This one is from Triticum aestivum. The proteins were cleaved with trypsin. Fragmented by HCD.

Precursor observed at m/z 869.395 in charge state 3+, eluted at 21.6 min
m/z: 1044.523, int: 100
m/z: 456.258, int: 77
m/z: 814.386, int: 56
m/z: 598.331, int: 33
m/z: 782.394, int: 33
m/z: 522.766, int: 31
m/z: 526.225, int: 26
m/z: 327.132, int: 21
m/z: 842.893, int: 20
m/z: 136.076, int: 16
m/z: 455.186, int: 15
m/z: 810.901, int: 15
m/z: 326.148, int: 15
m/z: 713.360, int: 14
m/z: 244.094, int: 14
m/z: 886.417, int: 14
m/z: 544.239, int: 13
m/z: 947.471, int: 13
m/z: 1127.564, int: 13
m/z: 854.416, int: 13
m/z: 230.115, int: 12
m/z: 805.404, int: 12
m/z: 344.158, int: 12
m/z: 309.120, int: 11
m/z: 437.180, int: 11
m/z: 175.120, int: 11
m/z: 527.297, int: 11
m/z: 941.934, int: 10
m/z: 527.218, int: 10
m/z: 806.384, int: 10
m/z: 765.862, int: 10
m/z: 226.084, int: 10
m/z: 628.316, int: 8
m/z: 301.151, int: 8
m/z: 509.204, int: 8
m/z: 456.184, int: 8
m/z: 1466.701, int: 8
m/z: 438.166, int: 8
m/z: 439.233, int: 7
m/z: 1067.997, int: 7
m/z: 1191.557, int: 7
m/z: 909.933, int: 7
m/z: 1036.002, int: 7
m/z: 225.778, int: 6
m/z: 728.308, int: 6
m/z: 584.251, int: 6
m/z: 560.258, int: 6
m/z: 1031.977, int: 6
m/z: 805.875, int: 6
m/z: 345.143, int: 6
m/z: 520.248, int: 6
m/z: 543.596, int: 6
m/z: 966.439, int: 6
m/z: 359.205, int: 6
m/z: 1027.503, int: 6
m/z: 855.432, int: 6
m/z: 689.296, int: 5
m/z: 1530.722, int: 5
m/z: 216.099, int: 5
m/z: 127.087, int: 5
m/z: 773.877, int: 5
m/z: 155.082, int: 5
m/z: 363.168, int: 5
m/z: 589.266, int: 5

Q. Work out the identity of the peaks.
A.
- y1 +R, 175.120
- y3 +PS, 359.205
- y4 +P, 456.258
- y5 +A, 527.297
- y6 +A, 598.331
- y7 +D, 713.360
- y9 +PH, 947.471
- y10 +P, 1044.523
- y10^2, 522.766
- y11 +M(ox), 1191.557
- y14 +PNQ, 1530.722
- y14^2, 765.862
- y15^2 +P, 814.386
- y16^2 +G, 842.893
- y17^2 +S, 886.417
- y19^2 +YQ, 1031.977
- b2 +EN, 244.094
- b3 +T, 345.143
- b5 +QA, 544.239
- y4-17, 439.233
- y10-17, 1027.503
- y11-64, 1127.564
- y15-64^2, 782.394
- y15-17^2, 805.875
- y16-64^2, 810.901
- y17-64^2, 854.416
- y18-17^2, 941.934
- b2-18, 226.084
- b3-18, 327.132
- b4-18, 455.186
- b5-18, 526.225
- b5-17, 527.218
- b6-18, 689.296
- a2, 216.099
- internal GP-28, 127.087
- internal GP, 155.082
- internal TQ, 230.115
- internal TQA, 301.151
- internal NTQ-18, 326.148
- internal NTQ, 344.158
- internal QAY, 363.168
- internal PPNQM(ox), 584.251
- imm. Y, 136.076

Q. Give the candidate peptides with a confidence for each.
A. ENTQAYQSGPPNQM(ox)PPHDAAPPSR (99%)

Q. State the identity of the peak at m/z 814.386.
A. Assignment for m/z 814.386: y15^2, i.e. the last 15 residues (PPNQMPPHDAAPPSR), charge 2+.

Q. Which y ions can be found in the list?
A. y1, y3, y4, y5, y6, y7, y9, y10, y11, y14, y15, y16, y17 and y19.

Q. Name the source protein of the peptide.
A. MORF/ORRM1/DAG-like MORF domain-containing protein (LOC123112612, A0A3B6LPV6), residues 228 to 251; number of other genes with the same peptide: 2.